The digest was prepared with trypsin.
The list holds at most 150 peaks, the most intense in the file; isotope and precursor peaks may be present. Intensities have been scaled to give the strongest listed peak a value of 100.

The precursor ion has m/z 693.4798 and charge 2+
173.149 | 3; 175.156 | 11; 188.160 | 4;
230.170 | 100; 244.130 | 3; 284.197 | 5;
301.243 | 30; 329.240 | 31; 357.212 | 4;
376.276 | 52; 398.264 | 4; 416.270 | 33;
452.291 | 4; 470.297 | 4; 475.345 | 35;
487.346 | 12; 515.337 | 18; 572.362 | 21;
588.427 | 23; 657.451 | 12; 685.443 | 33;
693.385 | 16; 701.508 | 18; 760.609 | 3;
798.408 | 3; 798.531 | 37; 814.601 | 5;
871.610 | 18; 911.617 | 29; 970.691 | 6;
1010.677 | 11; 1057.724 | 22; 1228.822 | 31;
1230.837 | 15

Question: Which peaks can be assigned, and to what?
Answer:
y1	376.276
y2	475.345
y3	588.427
y4	701.508
y5	814.601
y6	871.610
y7	970.691
y8	1057.724
b1	329.240
b2	416.270
b3	515.337
b4	572.362
b5	685.443
b6	798.531
b7	911.617
b8	1010.677
b2-H2O	398.264
a1	301.243
a3	487.346
a5	657.451
int(SVG)	244.130
int(GLL)	284.197
int(SVGL)	357.212
intact tag	230.170

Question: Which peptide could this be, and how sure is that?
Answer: (tmt)-VSVGLLLVK(tmt)
Probability: 99%

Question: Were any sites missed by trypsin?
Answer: Count: 0.